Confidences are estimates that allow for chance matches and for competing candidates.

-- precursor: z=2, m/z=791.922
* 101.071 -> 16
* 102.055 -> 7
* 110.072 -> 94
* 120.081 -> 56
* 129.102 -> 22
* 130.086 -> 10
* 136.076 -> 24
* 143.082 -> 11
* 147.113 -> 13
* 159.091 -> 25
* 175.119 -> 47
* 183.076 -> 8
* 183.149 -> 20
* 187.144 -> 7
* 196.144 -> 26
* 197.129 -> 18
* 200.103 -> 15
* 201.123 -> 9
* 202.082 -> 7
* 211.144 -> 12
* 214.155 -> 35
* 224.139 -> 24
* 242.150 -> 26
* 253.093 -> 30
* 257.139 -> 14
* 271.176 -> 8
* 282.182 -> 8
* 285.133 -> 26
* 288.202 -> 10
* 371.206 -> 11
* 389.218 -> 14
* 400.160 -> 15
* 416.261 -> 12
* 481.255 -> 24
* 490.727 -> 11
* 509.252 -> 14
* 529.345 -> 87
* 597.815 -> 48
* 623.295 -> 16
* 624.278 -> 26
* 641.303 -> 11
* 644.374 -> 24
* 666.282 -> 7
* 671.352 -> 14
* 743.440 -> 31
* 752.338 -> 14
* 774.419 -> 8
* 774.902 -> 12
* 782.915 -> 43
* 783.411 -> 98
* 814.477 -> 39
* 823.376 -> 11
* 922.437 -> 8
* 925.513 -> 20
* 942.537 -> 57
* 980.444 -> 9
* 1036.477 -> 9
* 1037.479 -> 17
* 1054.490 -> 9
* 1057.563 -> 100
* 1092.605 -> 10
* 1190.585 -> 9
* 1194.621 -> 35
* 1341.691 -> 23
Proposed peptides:
1. QLFHDQAVDIQIR, probability 99%
Calculated monoisotopic mass: 1581.8263 Da; Cleavages seen: 11 of 12; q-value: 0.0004; Protein: GH03795p (Dmel\CG18178, Q9VT38); Residues: 236-248; Protein's organism: Drosophila melanogaster; Neutral mass: 1581.829 Da
Fragment assignments: 101.071 -> a1, 110.072 -> imm(H), 120.081 -> imm(F), 175.119 -> y1, 200.103 -> internal QA, 214.155 -> a2, 224.139 -> b2-H2O, 242.150 -> b2, 253.093 -> internal HD, 257.139 -> internal FH-CO, 271.176 -> y2-NH3, 285.133 -> internal FH, 288.202 -> y2, 371.206 -> b3-H2O, 389.218 -> b3, 400.160 -> internal FHD, 416.261 -> y3, 509.252 -> b4-NH3, 529.345 -> y4, 597.815 -> y10^2+, 623.295 -> b5-H2O, 624.278 -> b5-NH3, 641.303 -> b5, 644.374 -> y5, 671.352 -> y11^2+, 743.440 -> y6, 752.338 -> b6-NH3, 782.915 -> parent-H2O^2+, 783.411 -> parent-NH3^2+, 814.477 -> y7, 823.376 -> b7-NH3, 922.437 -> b8-NH3, 925.513 -> y8-NH3, 942.537 -> y8, 1036.477 -> b9-H2O, 1054.490 -> b9, 1057.563 -> y9, 1194.621 -> y10, 1341.691 -> y11

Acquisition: Sample organism: Drosophila melanogaster. Digested with trypsin. Spectra were acquired by HCD fragmentation; the instrument was Q Exactive.